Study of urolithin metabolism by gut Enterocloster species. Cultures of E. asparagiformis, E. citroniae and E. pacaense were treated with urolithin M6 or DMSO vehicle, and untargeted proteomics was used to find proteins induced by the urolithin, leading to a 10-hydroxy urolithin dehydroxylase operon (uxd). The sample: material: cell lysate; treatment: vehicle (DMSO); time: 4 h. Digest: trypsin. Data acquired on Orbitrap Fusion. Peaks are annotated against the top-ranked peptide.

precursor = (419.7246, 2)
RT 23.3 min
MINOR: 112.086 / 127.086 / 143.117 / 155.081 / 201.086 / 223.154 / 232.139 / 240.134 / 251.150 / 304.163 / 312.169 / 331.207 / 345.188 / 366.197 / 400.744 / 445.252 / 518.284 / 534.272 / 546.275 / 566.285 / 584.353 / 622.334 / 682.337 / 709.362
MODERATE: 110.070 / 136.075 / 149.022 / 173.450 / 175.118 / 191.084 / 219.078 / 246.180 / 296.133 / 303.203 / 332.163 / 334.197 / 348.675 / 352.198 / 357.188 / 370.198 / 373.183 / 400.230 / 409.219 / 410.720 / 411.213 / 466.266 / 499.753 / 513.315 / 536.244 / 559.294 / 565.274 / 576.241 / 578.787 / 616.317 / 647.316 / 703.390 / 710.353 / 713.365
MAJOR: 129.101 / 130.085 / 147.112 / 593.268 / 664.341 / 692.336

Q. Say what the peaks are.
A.
- b5, 593.268
- a6, 664.341
- y1, 147.112
- y1-H2O, 129.101
- y1-NH3, 130.085
- b6, 692.336
- b3, 373.183
- Imm-Y, 136.075
- y4, 466.266
- y2, 246.180
- parent-H2O++, 410.720
- parent-NH3++, 411.213
- a5, 565.274
- b4, 536.244
- b5-NH3, 576.241
- y3, 303.203
- a3, 345.188
- y6, 682.337
- Imm-R-NH3, 112.086

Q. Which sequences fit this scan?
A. RSEYGVK [near certain]
Another precursor seems to contribute: GTHIHPGNNVGR/3 at m/z 420.22, with y1 175.118, y2 232.139, b3 296.133, y3 331.207, b4 409.219, y4 445.252, b5 546.275, y5 559.294, y6 616.317, y7 713.365